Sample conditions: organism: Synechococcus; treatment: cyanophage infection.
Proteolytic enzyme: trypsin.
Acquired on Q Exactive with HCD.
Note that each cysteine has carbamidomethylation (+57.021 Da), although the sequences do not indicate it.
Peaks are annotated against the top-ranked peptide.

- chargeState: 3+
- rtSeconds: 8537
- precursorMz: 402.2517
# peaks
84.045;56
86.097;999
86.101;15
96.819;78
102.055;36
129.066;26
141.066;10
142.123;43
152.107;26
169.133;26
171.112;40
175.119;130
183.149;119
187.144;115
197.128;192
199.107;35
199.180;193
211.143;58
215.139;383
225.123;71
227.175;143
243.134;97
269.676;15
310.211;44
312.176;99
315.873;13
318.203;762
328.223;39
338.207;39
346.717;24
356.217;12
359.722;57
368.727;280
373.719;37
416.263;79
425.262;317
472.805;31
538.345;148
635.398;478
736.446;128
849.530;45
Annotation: 84.05 (imm E-H2O), 86.10 (imm L/I), 102.06 (a1), 171.11 (int TP-CO), 175.12 (y1), 183.15 (int PI-CO), 199.11 (int TP), 199.18 (int LI-CO), 211.14 (int PI), 215.14 (a2), 225.12 (b2-H2O), 227.18 (int LI), 243.13 (b2), 269.68 (y4²⁺), 312.18 (y2), 318.20 (y5²⁺), 328.22 (a3), 338.21 (b3-H2O), 356.22 (b3), 359.72 (y6-H2O²⁺), 368.73 (y6²⁺), 416.26 (y7-H2O²⁺), 425.26 (y3), 472.81 (y8-H2O²⁺), 538.35 (y4), 635.40 (y5), 736.45 (y6), 849.53 (y7)
Likeliest peptide: ELILTPIIHR, probability 99%
PTMs: none | Calculated monoisotopic mass: 1203.7339 Da | Matched intensity: 88% | Bonds covered: 8 of 9 | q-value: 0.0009 | Measured neutral mass: 1203.733 Da | Order taken from the database: E1-L2